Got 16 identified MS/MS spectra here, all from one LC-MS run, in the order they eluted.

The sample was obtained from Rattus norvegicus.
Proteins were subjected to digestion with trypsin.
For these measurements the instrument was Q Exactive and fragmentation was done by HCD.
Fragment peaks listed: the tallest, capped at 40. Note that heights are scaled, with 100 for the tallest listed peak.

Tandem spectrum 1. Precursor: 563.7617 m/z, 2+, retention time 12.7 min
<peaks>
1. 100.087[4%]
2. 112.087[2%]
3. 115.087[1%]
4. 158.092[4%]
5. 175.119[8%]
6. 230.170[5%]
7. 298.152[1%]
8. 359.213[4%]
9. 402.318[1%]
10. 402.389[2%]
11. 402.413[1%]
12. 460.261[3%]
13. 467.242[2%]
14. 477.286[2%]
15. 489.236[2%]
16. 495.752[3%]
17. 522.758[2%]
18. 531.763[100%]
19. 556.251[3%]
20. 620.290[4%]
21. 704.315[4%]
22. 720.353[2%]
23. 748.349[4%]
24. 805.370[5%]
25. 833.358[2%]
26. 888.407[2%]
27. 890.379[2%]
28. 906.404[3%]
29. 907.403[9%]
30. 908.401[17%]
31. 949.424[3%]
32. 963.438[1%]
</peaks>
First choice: [TMT6plex]-ETC[Carbamidomethyl]QGM[Oxidation]R
Chance of being right: 0.90
PTMs: a TMT 6/10/11-plex tag on the N-terminus, carbamidomethylation on C3 and oxidation on M6 | Elemental formula: C40[13C]4H76N13[15N]O16S2 | Monoisotopic mass: 1125.5110 Da | Share of listed intensity explained: 70% | From protein: DNA-directed RNA polymerase subunit beta (Polr2b, A6JCV0) | Protein positions: 835-841
Fragment annotation:
112.09,Imm-R-NH3
158.09,y1-NH3
175.12,y1
230.17,intact tag
359.21,b1
460.26,b2
531.76,precursor-CH4SO^2
620.29,b3
704.32,y6-CH4SO
720.35,a4
748.35,b4
805.37,b5
888.41,b6-CH4SO

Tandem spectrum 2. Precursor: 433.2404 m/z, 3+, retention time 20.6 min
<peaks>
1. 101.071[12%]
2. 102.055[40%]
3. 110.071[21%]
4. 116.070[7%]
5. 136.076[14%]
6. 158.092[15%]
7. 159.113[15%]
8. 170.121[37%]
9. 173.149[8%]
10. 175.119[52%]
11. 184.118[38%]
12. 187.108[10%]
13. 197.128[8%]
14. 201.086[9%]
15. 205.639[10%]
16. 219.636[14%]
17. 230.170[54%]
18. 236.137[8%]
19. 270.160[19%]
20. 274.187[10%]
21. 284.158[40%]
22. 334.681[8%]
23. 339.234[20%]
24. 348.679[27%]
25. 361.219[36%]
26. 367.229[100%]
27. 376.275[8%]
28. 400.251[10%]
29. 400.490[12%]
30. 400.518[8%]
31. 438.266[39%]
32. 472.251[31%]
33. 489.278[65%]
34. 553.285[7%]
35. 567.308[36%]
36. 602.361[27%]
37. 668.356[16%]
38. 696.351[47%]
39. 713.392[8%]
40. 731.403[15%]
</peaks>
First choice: [TMT6plex]-HAEELQSVR
Chance of being right: 0.99
PTMs: a TMT 6/10/11-plex tag on the N-terminus | Elemental formula: C52[13C]4H93N16[15N]O18 | Monoisotopic mass: 1296.6989 Da | Share of listed intensity explained: 84%
Fragment annotation:
101.07,Imm-Q
102.06,Imm-E
110.07,Imm-H
158.09,y1-NH3
159.11,int. SV-CO
175.12,y1
184.12,b1^2
187.11,int. SV
201.09,int. AE
219.64,b2^2
230.17,intact tag
236.14,y4-H2O^2
274.19,y2
284.16,b3^2
339.23,a1
348.68,b4^2
361.22,y3
367.23,b1
438.27,b2
472.25,y4-NH3
489.28,y4
567.31,b3
602.36,y5
668.36,a4
696.35,b4
713.39,y6-H2O
731.40,y6

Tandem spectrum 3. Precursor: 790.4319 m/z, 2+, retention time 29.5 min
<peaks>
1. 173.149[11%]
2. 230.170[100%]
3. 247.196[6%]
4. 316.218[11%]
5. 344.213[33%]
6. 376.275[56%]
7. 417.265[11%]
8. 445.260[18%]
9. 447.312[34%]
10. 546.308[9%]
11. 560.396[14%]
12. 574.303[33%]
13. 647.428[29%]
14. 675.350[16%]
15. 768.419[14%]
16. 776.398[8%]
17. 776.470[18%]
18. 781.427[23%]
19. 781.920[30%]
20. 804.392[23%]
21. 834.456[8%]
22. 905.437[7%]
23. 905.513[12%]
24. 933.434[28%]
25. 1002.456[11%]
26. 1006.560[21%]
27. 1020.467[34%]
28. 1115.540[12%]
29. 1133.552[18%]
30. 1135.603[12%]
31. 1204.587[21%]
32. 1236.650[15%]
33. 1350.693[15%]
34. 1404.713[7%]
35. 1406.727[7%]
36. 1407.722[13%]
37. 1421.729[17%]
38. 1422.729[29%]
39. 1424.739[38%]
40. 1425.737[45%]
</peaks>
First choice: [TMT6plex]-NTETEESLAK[TMT6plex]
Chance of being right: 0.99
PTMs: a TMT 6/10/11-plex tag on the N-terminus and a TMT 6/10/11-plex tag on K10 | Elemental formula: C61[13C]8H116N14[15N]2O25 | Monoisotopic mass: 1578.8507 Da | Share of listed intensity explained: 76% | From protein: Guanylate kinase (Guk1, A6HEY0) | Protein positions: 159-168
Fragment annotation:
230.17,intact tag
316.22,a1
344.21,b1
376.28,y1
417.27,a2
445.26,b2
447.31,y2
546.31,a3
560.40,y3
574.30,b3
647.43,y4
675.35,b4
776.40,a5
776.47,y5
781.43,precursor-H2O^2
781.92,precursor-NH3^2
804.39,b5
905.44,a6
905.51,y6
933.43,b6
1002.46,b7-H2O
1006.56,y7
1020.47,b7
1115.54,b8-H2O
1133.55,b8
1135.60,y8
1204.59,b9
1236.65,y9

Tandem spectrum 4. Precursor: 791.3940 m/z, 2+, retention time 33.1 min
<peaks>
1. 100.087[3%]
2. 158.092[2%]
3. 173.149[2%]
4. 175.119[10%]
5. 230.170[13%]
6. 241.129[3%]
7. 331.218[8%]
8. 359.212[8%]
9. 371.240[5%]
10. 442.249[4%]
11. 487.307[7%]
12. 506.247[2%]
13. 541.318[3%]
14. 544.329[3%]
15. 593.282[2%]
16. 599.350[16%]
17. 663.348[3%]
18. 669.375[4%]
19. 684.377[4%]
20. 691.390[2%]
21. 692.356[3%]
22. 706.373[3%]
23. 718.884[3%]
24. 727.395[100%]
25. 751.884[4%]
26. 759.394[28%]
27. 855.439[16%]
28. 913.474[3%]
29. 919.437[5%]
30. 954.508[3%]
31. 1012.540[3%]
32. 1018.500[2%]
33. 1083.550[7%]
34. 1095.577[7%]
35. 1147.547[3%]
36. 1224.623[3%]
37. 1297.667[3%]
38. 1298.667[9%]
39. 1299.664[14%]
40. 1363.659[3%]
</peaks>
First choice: [TMT6plex]-EM[Oxidation]VQADVELM[Oxidation]R
Chance of being right: 0.90
PTMs: a TMT 6/10/11-plex tag on the N-terminus, oxidation on M2 and oxidation on M10 | Elemental formula: C62[13C]4H113N16[15N]O23S2 | Monoisotopic mass: 1580.7741 Da | Share of listed intensity explained: 46% | From protein: GDP-mannose 4,6 dehydratase (Gmds, F7FFK9) | Protein positions: 357-367
Fragment annotation:
158.09,y1-NH3
175.12,y1
230.17,intact tag
331.22,a1
359.21,b1
371.24,y3-CH4SO
442.25,b2-CH4SO
506.25,b2
541.32,b3-CH4SO
599.35,y5-CH4SO
663.35,y5
669.38,b4-CH4SO
759.39,precursor-CH4SO^2
855.44,b6-CH4SO
913.47,y8-CH4SO
919.44,b6
954.51,b7-CH4SO
1012.54,y9-CH4SO
1018.50,b7
1083.55,b8-CH4SO
1147.55,b8

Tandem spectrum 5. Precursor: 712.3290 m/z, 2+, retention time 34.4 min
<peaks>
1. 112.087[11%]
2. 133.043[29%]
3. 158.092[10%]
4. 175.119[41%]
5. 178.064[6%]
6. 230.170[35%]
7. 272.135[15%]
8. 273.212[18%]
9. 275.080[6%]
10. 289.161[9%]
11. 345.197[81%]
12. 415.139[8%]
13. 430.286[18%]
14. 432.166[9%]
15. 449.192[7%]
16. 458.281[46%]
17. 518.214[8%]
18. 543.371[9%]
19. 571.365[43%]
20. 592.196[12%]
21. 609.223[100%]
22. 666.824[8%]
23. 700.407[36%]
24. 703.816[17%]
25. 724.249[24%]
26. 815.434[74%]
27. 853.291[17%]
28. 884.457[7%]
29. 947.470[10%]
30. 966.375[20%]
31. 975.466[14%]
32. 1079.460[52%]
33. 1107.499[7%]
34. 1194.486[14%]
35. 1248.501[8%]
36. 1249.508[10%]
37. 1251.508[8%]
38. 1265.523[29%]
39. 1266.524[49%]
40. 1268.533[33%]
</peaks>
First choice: [TMT6plex]-DLLEDC[Carbamidomethyl]C[Carbamidomethyl]NR
Chance of being right: 0.99
PTMs: a TMT 6/10/11-plex tag on the N-terminus, carbamidomethylation on C6 and carbamidomethylation on C7 | Elemental formula: C53[13C]4H95N16[15N]O21S2 | Monoisotopic mass: 1422.6434 Da | Share of listed intensity explained: 78% | From protein: Afamin (Afm, P36953) | Protein positions: 379-387
Fragment annotation:
112.09,Imm-R-NH3
133.04,Imm-C(cam)
158.09,y1-NH3
175.12,y1
230.17,intact tag
272.14,y2-NH3
275.08,int. C[Carbamidomethyl]N
289.16,y2
345.20,b1
430.29,a2
432.17,y3-NH3
449.19,y3
458.28,b2
543.37,a3
571.37,b3
592.20,y4-NH3
609.22,y4
700.41,b4
703.82,precursor-NH3^2
724.25,y5
815.43,b5
853.29,y6
947.47,a6
966.38,y7
975.47,b6
1079.46,y8

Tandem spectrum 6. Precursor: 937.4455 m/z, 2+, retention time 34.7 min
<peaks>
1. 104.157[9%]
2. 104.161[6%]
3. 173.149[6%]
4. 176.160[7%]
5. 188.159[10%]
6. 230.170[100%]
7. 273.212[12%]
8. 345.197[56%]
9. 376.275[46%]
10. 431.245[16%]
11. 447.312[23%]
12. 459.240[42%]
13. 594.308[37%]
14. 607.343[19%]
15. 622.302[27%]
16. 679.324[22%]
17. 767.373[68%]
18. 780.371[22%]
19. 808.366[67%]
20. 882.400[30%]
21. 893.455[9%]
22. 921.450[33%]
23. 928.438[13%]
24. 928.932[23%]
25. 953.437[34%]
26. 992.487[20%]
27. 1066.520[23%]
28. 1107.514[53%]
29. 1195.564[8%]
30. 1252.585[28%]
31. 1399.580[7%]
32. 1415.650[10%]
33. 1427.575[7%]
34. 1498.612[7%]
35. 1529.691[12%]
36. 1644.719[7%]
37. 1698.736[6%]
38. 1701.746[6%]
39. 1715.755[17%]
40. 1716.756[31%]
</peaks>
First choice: [TMT6plex]-DNYGELADC[Carbamidomethyl]C[Carbamidomethyl]AK[TMT6plex]
Chance of being right: 0.99
PTMs: a TMT 6/10/11-plex tag on the N-terminus, carbamidomethylation on C9, carbamidomethylation on C10 and a TMT 6/10/11-plex tag on K12 | Elemental formula: C72[13C]8H126N18[15N]2O27S2 | Monoisotopic mass: 1872.8752 Da | Share of listed intensity explained: 88% | From protein: Albumin (Alb, P02770) | Protein positions: 106-117
Fragment annotation:
230.17,intact tag
345.20,b1
376.28,y1
431.25,a2
447.31,y2
459.24,b2
594.31,a3
607.34,y3
622.30,b3
679.32,b4
767.37,y4
780.37,a5
808.37,b5
882.40,y5
893.46,a6
921.45,b6
928.44,precursor-H2O^2
928.93,precursor-NH3^2
953.44,y6
992.49,b7
1066.52,y7
1107.51,b8
1195.56,y8
1252.59,y9
1399.58,a10
1415.65,y10
1427.58,b10
1498.61,b11
1529.69,y11

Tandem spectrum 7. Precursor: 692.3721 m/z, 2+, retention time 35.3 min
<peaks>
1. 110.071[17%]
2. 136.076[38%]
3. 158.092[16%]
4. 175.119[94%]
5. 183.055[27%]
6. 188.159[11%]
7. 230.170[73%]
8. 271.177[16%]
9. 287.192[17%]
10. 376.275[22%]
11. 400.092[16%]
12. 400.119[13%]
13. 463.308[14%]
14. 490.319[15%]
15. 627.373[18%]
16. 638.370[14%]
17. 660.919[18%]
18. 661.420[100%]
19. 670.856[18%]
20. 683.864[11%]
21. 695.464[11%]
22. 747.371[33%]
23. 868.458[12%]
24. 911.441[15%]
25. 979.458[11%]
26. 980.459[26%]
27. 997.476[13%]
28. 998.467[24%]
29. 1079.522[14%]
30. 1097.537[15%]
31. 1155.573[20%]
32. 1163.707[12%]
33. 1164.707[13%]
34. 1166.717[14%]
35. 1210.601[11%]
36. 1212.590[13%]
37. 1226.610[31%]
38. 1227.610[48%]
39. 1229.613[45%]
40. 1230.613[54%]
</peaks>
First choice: [TMT6plex]-GTETEYSVLR
Chance of being right: 0.90
PTMs: a TMT 6/10/11-plex tag on the N-terminus | Elemental formula: C57[13C]4H99N14[15N]O21 | Monoisotopic mass: 1382.7244 Da | Share of listed intensity explained: 32% | From protein: Germinal center-associated, signaling and motility (Gcsam, D3ZLK1) | Protein positions: 127-136
Fragment annotation:
136.08,Imm-Y
158.09,y1-NH3
175.12,y1
230.17,intact tag
271.18,y2-NH3
287.19,b1
747.37,b5
979.46,b7-H2O
997.48,b7
1097.54,y9

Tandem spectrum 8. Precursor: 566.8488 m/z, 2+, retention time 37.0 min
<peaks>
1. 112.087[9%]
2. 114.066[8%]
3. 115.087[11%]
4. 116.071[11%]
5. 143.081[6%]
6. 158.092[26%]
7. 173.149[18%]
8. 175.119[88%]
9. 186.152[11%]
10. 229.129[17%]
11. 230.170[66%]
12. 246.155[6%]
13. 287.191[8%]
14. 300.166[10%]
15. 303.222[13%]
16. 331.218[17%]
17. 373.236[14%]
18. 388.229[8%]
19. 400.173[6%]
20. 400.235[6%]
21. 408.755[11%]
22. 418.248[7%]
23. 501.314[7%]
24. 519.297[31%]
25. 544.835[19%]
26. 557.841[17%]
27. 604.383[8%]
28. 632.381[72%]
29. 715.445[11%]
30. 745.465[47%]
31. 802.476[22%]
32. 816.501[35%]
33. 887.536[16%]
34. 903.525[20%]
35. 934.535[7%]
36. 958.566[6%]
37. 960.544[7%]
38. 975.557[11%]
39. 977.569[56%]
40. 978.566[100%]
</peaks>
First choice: [TMT6plex]-TSTILAAAR
Chance of being right: 0.99
PTMs: a TMT 6/10/11-plex tag on the N-terminus | Elemental formula: C46[13C]4H90N13[15N]O15 | Monoisotopic mass: 1131.6815 Da | Share of listed intensity explained: 64% | From protein: Replication factor C subunit 4 (Rfc4, F7FPS8) | Protein positions: 85-93
Fragment annotation:
112.09,Imm-R-NH3
115.09,int. AA-CO
143.08,int. AA
158.09,y1-NH3
175.12,y1
229.13,y2-NH3
230.17,intact tag
246.16,y2
300.17,y3-NH3
303.22,a1
331.22,b1
388.23,y4
400.24,b2-H2O
418.25,b2
501.31,y5
519.30,b3
557.84,precursor-H2O^2
604.38,a4
632.38,b4
715.45,y7
745.47,b5
802.48,y8
816.50,b6
887.54,b7

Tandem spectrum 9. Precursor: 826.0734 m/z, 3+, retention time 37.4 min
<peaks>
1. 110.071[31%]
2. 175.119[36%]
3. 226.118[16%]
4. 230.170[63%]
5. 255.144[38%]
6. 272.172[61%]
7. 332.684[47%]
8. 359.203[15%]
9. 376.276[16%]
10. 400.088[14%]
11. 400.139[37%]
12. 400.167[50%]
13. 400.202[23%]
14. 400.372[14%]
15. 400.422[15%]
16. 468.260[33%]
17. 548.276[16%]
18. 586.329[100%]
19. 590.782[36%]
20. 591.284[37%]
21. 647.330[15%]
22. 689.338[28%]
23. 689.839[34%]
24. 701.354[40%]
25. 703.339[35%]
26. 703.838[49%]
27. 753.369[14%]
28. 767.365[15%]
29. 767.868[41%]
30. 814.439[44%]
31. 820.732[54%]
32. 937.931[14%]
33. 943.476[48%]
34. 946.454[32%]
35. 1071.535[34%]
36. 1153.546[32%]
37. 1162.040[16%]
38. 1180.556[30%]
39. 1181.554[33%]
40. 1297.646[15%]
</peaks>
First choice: [TMT6plex]-YRDVAEC[Carbamidomethyl]GPQQELDLNSPR
Chance of being right: 0.99
PTMs: a TMT 6/10/11-plex tag on the N-terminus and carbamidomethylation on C7 | Elemental formula: C101[13C]4H167N30[15N]O36S | Monoisotopic mass: 2475.2015 Da | Share of listed intensity explained: 60%
Fragment annotation:
175.12,y1
226.12,int. PQ
230.17,intact tag
255.14,y2-NH3
272.17,y2
332.68,b3^2
359.20,y3
586.33,y5
590.78,b8^2
591.28,b8^2 isotope
647.33,b3-NH3
701.35,y6
703.34,b10^2
703.84,b10^2 isotope
767.37,b11^2
814.44,y7
943.48,y8
1071.54,y9
1180.56,b8
1181.55,b8 isotope

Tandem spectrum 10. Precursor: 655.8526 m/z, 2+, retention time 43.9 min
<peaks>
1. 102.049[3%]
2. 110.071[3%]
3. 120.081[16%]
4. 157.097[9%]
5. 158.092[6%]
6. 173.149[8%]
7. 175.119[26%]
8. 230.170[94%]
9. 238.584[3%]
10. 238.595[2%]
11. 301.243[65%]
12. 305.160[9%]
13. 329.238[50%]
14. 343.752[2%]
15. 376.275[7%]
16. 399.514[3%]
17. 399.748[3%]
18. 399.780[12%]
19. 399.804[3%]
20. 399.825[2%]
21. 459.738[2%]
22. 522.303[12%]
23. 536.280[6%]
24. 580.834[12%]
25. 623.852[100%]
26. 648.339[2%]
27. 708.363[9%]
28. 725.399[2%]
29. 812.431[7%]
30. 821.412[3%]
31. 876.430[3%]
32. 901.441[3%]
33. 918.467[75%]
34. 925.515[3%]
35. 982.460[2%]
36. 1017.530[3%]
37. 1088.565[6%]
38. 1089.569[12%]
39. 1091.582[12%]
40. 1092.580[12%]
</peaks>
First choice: [TMT6plex]-VPSM[Oxidation]ESLFR
Chance of being right: 0.98
PTMs: a TMT 6/10/11-plex tag on the N-terminus and oxidation on M4 | Elemental formula: C55[13C]4H96N13[15N]O17S | Monoisotopic mass: 1309.6903 Da | Share of listed intensity explained: 77% | From protein: Golgin subfamily A member 4 (Golga4, Q5U4E6) | Protein positions: 102-110
Fragment annotation:
120.08,Imm-F
158.09,y1-NH3
175.12,y1
230.17,intact tag
301.24,a1
305.16,y2-NH3
329.24,b1
522.30,y4
623.85,precursor-CH4SO^2
725.40,b5-CH4SO
812.43,b6-CH4SO
821.41,y7-CH4SO
876.43,b6
918.47,y8-CH4SO
925.52,b7-CH4SO
982.46,y8

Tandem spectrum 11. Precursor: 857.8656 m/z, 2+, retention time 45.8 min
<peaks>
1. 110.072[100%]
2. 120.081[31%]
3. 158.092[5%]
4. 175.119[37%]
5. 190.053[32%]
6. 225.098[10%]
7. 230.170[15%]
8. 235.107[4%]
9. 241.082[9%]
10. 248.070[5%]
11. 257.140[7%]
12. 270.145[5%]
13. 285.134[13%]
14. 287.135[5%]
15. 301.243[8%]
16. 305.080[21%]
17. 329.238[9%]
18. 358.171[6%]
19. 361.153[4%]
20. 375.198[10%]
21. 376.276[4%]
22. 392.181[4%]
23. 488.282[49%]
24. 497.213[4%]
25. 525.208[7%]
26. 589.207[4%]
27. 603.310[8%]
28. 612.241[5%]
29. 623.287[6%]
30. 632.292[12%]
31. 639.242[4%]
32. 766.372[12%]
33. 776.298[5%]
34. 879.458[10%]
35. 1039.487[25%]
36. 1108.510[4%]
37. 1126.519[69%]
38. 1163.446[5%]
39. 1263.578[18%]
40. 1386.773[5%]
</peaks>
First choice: [Acetyl]-M[Oxidation]DFHSC[Carbamidomethyl]LYDIAER
Chance of being right: 0.99
PTMs: acetylation on the N-terminus, oxidation on M1 and carbamidomethylation on C6 | Elemental formula: C73H107N19O25S2 | Monoisotopic mass: 1713.7127 Da | Share of listed intensity explained: 90% | From protein: Caspase-8 (Casp8, Q9JHX4) | Protein positions: 1-13
Fragment annotation:
110.07,Imm-H
120.08,Imm-F
158.09,y1-NH3
175.12,y1
190.05,b1
225.10,int. HS
241.08,b2-CH4SO
248.07,int. SC[Carbamidomethyl]
257.14,int. FH-CO
285.13,int. FH
287.14,y2-NH3
305.08,b2
358.17,y3-NH3
361.15,int. SC[Carbamidomethyl]L
375.20,y3
392.18,int. LYD
488.28,y4
525.21,b4-CH4SO
589.21,b4
603.31,y5
612.24,b5-CH4SO
623.29,y10-H2O^2
632.29,y10^2
766.37,y6
879.46,y7
1039.49,y8
1108.51,y9-H2O
1126.52,y9
1163.45,b9-CH4SO
1263.58,y10

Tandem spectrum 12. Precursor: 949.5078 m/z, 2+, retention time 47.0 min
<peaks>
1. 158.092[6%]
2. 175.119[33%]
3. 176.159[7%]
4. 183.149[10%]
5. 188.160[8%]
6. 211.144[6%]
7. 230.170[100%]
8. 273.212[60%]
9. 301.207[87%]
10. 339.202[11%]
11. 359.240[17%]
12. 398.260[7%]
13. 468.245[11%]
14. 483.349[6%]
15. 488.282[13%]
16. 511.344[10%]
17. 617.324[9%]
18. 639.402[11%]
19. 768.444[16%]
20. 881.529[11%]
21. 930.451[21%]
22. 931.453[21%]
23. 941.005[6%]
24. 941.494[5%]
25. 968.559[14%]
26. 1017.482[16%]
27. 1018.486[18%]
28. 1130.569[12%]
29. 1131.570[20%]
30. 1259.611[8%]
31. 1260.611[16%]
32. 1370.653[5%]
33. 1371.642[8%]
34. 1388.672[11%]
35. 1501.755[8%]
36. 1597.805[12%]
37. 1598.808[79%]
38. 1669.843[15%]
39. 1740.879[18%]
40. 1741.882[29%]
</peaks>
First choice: [TMT6plex]-APLQELSPSEEEALR
Chance of being right: 0.99
PTMs: a TMT 6/10/11-plex tag on the N-terminus | Elemental formula: C79[13C]4H137N20[15N]O29 | Monoisotopic mass: 1896.9996 Da | Share of listed intensity explained: 71% | From protein: 4-hydroxy-2-oxoglutarate aldolase, mitochondrial (Hoga1, A6JHA2) | Protein positions: 298-312
Fragment annotation:
158.09,y1-NH3
175.12,y1
183.15,int. PL-CO
211.14,int. PL
230.17,intact tag
273.21,a1
301.21,b1
339.20,int. PLQ
359.24,y3
398.26,b2
468.25,int. PLQE
483.35,a3
488.28,y4
511.34,b3
617.32,y5
639.40,b4
768.44,b5
881.53,b6
930.45,y8
931.45,y8 isotope
968.56,b7
1017.48,y9
1018.49,y9 isotope
1130.57,y10
1259.61,y11
1370.65,y12-NH3
1597.81,y14

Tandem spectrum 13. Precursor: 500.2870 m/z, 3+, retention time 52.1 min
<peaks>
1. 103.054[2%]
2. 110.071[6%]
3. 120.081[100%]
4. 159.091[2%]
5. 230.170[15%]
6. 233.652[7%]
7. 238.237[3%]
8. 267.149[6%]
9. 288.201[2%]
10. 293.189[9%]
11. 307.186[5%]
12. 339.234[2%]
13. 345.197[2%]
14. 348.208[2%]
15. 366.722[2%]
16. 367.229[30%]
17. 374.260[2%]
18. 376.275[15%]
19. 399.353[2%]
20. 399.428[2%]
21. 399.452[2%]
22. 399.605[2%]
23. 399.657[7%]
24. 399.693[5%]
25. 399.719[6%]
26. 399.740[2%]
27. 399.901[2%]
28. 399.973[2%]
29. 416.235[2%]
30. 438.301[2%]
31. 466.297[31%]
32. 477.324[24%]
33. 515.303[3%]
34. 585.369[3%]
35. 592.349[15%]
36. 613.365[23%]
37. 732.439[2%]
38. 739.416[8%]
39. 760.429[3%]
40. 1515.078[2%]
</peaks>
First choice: [TMT6plex]-HVFFFDTK[TMT6plex]
Chance of being right: 0.99
PTMs: a TMT 6/10/11-plex tag on the N-terminus and a TMT 6/10/11-plex tag on K8 | Elemental formula: C68[13C]8H109N13[15N]2O16 | Monoisotopic mass: 1497.8386 Da | Share of listed intensity explained: 81% | From protein: Probable U3 small nucleolar RNA-associated protein 11 (Utp11, Q8R5K5) | Protein positions: 136-143
Fragment annotation:
110.07,Imm-H
120.08,Imm-F
230.17,intact tag
233.65,b2^2
307.19,b3^2
339.23,a1
367.23,b1
376.28,y1
438.30,a2
466.30,b2
477.32,y2
585.37,a3
592.35,y3
613.37,b3
732.44,a4
739.42,y4
760.43,b4

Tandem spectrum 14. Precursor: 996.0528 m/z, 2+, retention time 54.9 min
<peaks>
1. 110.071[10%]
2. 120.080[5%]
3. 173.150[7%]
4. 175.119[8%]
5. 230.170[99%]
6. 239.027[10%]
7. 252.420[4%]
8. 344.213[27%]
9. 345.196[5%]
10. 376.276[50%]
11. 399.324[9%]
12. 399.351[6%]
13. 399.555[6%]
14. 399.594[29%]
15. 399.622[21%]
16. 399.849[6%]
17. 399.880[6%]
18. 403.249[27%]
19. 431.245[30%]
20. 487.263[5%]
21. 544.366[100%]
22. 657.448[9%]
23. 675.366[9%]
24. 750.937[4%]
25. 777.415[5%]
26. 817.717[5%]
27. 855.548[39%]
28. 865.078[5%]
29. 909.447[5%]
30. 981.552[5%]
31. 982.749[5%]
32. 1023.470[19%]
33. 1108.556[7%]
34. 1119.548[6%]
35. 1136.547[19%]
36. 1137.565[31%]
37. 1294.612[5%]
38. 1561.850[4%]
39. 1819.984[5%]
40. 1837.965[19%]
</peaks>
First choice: [TMT6plex]-NSPFTC[Carbamidomethyl]SLPTLPAK[TMT6plex]
Chance of being right: 0.99
PTMs: a TMT 6/10/11-plex tag on the N-terminus, carbamidomethylation on C6 and a TMT 6/10/11-plex tag on K14 | Elemental formula: C84[13C]8H149N19[15N]2O25S | Monoisotopic mass: 1990.0963 Da | Share of listed intensity explained: 61% | From protein: Neutrophil cytosolic factor 4 (Ncf4, A0ABK0LVM8) | Protein positions: 95-108
Fragment annotation:
120.08,Imm-F
230.17,intact tag
344.21,b1
376.28,y1
403.25,a2
431.25,b2
544.37,y3
657.45,y4
675.37,b4
855.55,y6
1023.47,b7

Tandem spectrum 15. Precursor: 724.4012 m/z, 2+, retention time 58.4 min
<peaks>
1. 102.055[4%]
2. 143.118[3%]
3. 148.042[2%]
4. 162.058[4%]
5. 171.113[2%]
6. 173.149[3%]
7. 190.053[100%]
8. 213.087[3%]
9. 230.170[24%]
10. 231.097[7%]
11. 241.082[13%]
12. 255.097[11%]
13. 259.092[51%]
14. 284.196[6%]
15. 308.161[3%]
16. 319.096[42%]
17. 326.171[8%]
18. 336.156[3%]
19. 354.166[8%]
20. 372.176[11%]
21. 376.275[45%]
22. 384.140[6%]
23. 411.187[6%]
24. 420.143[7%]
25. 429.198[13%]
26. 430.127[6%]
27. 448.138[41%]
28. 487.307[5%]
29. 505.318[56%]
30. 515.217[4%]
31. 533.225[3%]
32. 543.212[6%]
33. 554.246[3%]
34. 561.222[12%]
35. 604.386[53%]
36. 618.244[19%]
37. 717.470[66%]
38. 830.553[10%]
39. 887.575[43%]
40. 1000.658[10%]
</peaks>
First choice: [Acetyl]-M[Oxidation]EEIGILVEK[TMT6plex]
Chance of being right: 0.99
PTMs: acetylation on the N-terminus, oxidation on M1 and a TMT 6/10/11-plex tag on K10 | Elemental formula: C61[13C]4H111N12[15N]O21S | Monoisotopic mass: 1446.7843 Da | Share of listed intensity explained: 96% | From protein: 26S proteasome regulatory subunit 6B (Psmc4, Q63570) | Protein positions: 1-10
Fragment annotation:
102.06,Imm-E
143.12,int. IG-CO
162.06,a1
171.11,int. IG
190.05,b1
230.17,intact tag
231.10,int. EE-CO
241.08,int. EE-H2O
255.10,b2-CH4SO
259.09,int. EE
284.20,int. IGI
319.10,b2
354.17,int. EEI-H2O
372.18,int. EEI
376.28,y1
384.14,b3-CH4SO
420.14,a3
429.20,int. EEIG
430.13,b3-H2O
448.14,b3
487.31,y2-H2O
505.32,y2
533.23,a4
543.21,b4-H2O
554.25,b5-CH4SO
561.22,b4
604.39,y3
618.24,b5
717.47,y4
830.55,y5
887.58,y6
1000.66,y7

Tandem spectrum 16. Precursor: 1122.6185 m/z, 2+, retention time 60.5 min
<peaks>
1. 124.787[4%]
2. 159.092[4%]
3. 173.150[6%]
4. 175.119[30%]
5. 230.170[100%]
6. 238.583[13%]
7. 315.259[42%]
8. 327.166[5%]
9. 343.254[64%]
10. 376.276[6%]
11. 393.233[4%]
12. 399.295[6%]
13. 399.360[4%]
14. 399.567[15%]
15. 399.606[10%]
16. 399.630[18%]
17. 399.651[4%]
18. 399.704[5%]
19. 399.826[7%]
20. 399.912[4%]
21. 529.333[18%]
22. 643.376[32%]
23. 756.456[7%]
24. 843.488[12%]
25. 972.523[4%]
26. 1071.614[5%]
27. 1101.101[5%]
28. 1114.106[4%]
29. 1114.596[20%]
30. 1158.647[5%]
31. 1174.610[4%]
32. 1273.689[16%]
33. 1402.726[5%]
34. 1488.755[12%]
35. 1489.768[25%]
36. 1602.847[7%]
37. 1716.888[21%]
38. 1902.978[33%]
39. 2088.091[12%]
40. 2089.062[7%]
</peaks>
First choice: [TMT6plex]-IWNLSENSTSGPTQLVLR
Chance of being right: 0.99
PTMs: a TMT 6/10/11-plex tag on the N-terminus | Elemental formula: C96[13C]4H163N26[15N]O31 | Monoisotopic mass: 2243.2113 Da | Share of listed intensity explained: 56% | From protein: F-box-like/WD repeat-containing protein TBL1XR1 (Tbl1xr1, A6IHE1) | Protein positions: 195-212
Fragment annotation:
159.09,Imm-W
175.12,y1
230.17,intact tag
315.26,a1
327.17,int. PTQ
343.25,b1
529.33,b2
643.38,b3
756.46,b4
843.49,b5
1071.61,y10
1114.11,precursor-NH3^2
1158.65,y11
1488.76,y14